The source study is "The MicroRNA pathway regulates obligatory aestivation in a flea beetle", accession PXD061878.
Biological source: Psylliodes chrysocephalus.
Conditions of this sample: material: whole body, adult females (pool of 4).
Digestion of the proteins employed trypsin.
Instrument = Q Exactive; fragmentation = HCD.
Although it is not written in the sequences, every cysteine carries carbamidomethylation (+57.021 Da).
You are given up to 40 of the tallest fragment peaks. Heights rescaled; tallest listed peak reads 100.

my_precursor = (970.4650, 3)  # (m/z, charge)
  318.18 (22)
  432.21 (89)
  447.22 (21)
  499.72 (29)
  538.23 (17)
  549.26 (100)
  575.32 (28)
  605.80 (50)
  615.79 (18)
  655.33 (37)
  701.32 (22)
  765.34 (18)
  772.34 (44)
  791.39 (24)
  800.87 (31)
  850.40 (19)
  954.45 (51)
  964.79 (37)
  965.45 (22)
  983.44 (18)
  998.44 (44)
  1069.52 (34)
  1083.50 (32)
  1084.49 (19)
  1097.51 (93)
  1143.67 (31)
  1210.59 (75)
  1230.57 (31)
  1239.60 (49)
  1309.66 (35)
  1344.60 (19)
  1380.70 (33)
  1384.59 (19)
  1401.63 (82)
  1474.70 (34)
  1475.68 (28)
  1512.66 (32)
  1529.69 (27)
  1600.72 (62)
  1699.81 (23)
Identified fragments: [(318.18, "y3 +GNK"), (447.22, "y4 +E"), (575.32, "y5 +K"), (791.39, "y7 +TD"), (954.45, "y8 +Y"), (1083.50, "y9 +E"), (1230.57, "y10 +F"), (615.79, "y10 2+"), (1344.60, "y11 +N"), (1401.63, "y12 +G"), (701.32, "y12 2+"), (1529.69, "y13 +Q"), (765.34, "y13 2+"), (1600.72, "y14 +A"), (800.87, "y14 2+"), (1699.81, "y15 +V"), (850.40, "y15 2+"), (1069.52, "y19 2+"), (1239.60, "y22 2+ +PEN"), (432.21, "b4"), (772.34, "b7 +PEN"), (998.44, "b9 +PE"), (499.72, "b9 2+"), (1097.51, "b10 +V"), (549.26, "b10 2+"), (1210.59, "b11 +I"), (605.80, "b11 2+"), (1309.66, "b12 +V"), (655.33, "b12 2+"), (1380.70, "b13 +A"), (1384.59, "y12-NH3"), (1512.66, "y13-NH3"), (964.79, "precursor-NH3 3+")]
Likeliest peptide: KTSDPENPEVIVAQGNFEYTDKEGNK [very strong]
From protein: Uncharacterized protein (PSYICH_LOCUS5827, A0A9P0CQN0); Location: 61-86; Organism: Psylliodes chrysocephalus